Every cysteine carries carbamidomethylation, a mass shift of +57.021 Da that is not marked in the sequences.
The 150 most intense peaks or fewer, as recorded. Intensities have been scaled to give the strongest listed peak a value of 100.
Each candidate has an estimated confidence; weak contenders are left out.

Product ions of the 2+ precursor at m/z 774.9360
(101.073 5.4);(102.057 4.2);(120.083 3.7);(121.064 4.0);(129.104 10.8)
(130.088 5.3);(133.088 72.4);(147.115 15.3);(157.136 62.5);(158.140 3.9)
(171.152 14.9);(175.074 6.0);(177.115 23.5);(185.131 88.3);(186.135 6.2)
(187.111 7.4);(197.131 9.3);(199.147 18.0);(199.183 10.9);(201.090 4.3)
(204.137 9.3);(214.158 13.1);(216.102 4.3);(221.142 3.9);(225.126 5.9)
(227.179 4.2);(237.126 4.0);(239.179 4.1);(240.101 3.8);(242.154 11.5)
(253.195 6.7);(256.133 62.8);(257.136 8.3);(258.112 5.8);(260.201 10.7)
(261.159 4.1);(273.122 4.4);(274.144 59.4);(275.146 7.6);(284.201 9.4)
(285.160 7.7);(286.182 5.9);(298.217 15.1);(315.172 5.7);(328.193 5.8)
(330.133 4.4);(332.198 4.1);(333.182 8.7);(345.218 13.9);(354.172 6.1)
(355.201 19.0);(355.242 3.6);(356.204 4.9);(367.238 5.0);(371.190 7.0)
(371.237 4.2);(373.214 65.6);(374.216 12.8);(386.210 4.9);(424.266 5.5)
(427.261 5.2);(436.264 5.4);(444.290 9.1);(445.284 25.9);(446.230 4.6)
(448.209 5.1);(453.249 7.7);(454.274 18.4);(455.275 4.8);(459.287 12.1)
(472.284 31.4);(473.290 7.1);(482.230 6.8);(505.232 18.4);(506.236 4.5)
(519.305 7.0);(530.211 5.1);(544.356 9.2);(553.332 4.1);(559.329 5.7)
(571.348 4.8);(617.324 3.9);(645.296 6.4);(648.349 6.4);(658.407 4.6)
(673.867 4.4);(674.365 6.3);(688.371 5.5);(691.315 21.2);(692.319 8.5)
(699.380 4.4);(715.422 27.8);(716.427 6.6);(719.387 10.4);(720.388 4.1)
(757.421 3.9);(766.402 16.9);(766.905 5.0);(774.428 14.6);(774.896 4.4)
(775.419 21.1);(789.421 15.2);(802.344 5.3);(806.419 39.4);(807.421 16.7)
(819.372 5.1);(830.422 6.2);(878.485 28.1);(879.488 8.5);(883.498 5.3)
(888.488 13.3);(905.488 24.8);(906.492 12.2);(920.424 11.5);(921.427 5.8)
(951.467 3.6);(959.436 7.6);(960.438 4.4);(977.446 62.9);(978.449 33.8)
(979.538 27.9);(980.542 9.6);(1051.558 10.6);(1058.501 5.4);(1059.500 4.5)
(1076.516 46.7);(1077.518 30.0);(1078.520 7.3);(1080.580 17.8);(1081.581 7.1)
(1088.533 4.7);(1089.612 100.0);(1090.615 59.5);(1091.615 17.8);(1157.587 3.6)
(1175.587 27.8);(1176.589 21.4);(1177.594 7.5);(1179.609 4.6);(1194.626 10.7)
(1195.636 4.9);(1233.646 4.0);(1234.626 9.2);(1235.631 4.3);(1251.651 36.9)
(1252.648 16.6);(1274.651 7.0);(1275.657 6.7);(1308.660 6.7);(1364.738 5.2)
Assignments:
| m/z | ion |
|---|---|
| 101.073 | Q immonium |
| 129.104 | y1-H2O |
| 130.088 | y1-NH3 |
| 147.115 | y1 |
| 157.136 | a2 |
| 158.140 | a2 isotope |
| 185.131 | b2 |
| 186.135 | b2 isotope |
| 260.201 | y2 |
| 273.122 | int. GNT |
| 284.201 | int. LIG |
| 285.160 | int. IGN |
| 298.217 | b3 |
| 355.242 | b4 |
| 371.237 | y3-NH3 |
| 386.210 | int. IGNT |
| 445.284 | y4 |
| 544.356 | y5 |
| 617.324 | y12-H2O 2+ |
| 673.867 | y13-H2O 2+ |
| 674.365 | y13-NH3 2+ |
| 715.422 | y7 |
| 716.427 | y7 isotope |
| 878.485 | y8 |
| 879.488 | y8 isotope |
| 979.538 | y9 |
| 980.542 | y9 isotope |
| 1080.580 | y10 |
| 1081.581 | y10 isotope |
| 1194.626 | y11 |
| 1195.636 | y11 isotope |
| 1233.646 | y12-H2O |
| 1234.626 | y12-NH3 |
| 1235.631 | y12-NH3 isotope |
| 1251.651 | y12 |
| 1252.648 | y12 isotope |
| 1364.738 | y13 |
Leading candidate: ALIGNTTYGNVGQLK (99%)
PTMs: none
Error: +17.2 ppm
Matched intensity: 26%
Bonds covered: 11 of 14
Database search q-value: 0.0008
Protein match: Putative transcriptional regulator (NifA/NtrC family), LevR (BTBSAS_40058, A0A1D2KTN0)
Protein's organism: Brochothrix thermosphacta
Likely also present: SSVVVVGTQWGDEGK, 2+, precursor 774.40. Ions: b2 175.074, y2 204.137, b3 274.144, y3 333.182, b4 373.214, y4 448.209, b5 472.284, y5 505.232, y6 691.315, y7 819.372, y8 920.424, y9 977.446, y10 1076.516, y11 1175.587, y12 1274.651

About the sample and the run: Conditions of this sample: material: bacterial cells; medium: meat simulation medium; time: exponential growth phase. The proteins underwent trypsin digestion. Acquisition: HCD on Q Exactive HF-X.